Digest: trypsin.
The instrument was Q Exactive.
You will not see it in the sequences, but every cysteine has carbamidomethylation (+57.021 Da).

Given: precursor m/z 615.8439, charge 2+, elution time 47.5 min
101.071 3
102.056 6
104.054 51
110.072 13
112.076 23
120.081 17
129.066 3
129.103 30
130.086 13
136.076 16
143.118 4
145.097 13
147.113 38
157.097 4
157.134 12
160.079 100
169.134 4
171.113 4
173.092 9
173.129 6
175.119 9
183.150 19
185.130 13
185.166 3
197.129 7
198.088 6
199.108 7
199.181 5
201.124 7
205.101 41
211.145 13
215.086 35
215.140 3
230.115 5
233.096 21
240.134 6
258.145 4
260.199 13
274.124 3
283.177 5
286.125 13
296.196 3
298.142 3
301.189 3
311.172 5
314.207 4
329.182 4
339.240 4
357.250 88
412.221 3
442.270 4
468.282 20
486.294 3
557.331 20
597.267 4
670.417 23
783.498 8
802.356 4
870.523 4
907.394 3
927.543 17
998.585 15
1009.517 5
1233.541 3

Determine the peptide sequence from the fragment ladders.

Since the precursor at m/z 615.8439 has charge 2+, its neutral mass is 1229.673 Da.

The y series is read from the C-terminus and starts from water plus a proton (19.018):
y1 147.113: +128.095 = K
y2 260.199: +113.086 = L/I
y3 357.250: +97.051 = P
y4 486.294: +129.044 = E
y5 557.331: +71.037 = A
y6 670.417: +113.086 = L/I
y7 783.498: +113.081 = L/I
y8 870.523: +87.025 = S
y9 927.543: +57.020 = G
y10 998.585: +71.042 = A
Beyond the last y ion, up to the whole peptide (MH+): 232.10 = a gap that may be M + T (this step gives no order)

These steps get as far as [232.10 Da]AGSLLAEPLK, leaving the gaps open. Each L may be isoleucine.

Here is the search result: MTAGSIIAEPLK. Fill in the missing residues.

MT weighs 232.088, for the gap of 232.10.
Whole peptide: calculated 1229.669 Da, measured 1229.673.

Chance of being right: 99%
Fragment annotation:
- internal AG-CO, 101.071
- E immonium, 102.056
- M immonium, 104.054
- internal AG, 129.066
- y1-H2O, 129.103
- y1-NH3, 130.086
- internal TA-CO, 145.097
- y1, 147.113
- internal IA-CO, 157.134
- internal TA, 173.092
- internal SI-CO, 173.129
- internal PL-CO, 183.150
- internal IA, 185.130
- internal SI, 201.124
- a2, 205.101
- internal PL, 211.145
- b2-H2O, 215.086
- internal TAG, 230.115
- b2, 233.096
- internal GSI-H2O, 240.134
- internal GSI, 258.145
- y2, 260.199
- b3-H2O, 286.125
- internal SII-H2O, 296.196
- internal AEP, 298.142
- internal SII, 314.207
- internal AGSI, 329.182
- y3-H2O, 339.240
- y3, 357.250
- y4-H2O, 468.282
- y4, 486.294
- y5, 557.331
- y6, 670.417
- y7, 783.498
- y8, 870.523
- y9, 927.543
- y10, 998.585